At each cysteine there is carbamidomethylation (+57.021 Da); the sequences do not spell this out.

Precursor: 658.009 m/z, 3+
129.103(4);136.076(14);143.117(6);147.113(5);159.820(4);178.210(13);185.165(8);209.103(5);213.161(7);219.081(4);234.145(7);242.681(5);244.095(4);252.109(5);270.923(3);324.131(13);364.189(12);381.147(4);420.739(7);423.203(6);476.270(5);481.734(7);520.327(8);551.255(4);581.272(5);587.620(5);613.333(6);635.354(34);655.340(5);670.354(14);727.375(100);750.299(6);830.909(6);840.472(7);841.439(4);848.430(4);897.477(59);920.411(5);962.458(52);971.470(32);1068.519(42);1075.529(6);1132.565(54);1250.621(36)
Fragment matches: 147.113 -> y1+, 234.145 -> y2+, 476.270 -> y4+, 613.333 -> y5+, 670.354 -> y6+, 727.375 -> y7+, 364.189 -> y7++, 840.472 -> y8+, 420.739 -> y8++, 897.477 -> y9+, 830.909 -> y16++, 213.161 -> b2+, 520.327 -> b5+, 635.354 -> b6+, 962.458 -> b9+, 481.734 -> b9++, 1075.529 -> b10+, 1132.565 -> b11+, 129.103 -> y1-H2O+, 185.165 -> a2+, 209.103 -> internal HA, 252.109 -> internal GGH, 324.131 -> internal HAD
Matches: {"LVVHADPDDLGIGGHELSK": "99%"}
Theoretical neutral mass: 1971.0062 Da | Cleavages seen: 13 of 18 | Protein: Superoxide dismutase [Cu-Zn] (LOC113505811, A0A7E5WV88) | Neutral mass: 1971.005 Da | Peptide ends: one end was not made by the enzyme | Residues whose order the peaks leave open: L1-V2, H4-A5, P7-D9, E16-L17

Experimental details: The study's record names Spodoptera frugiperda and Trichoplusia ni. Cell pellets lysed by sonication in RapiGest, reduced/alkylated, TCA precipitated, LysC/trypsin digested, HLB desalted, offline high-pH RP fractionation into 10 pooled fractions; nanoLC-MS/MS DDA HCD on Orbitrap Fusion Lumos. Recorded for this sample: strain: High Five; material: cells; extract: tryptic peptides, high pH reversed-phase prefractionated; method: MaxQuant Andromeda peak list, HCD FTMS. Peptides were produced with trypsin as the protease. These are deconvoluted peaks, so an ion of higher charge, the precursor included, can appear at its 1+ m/z.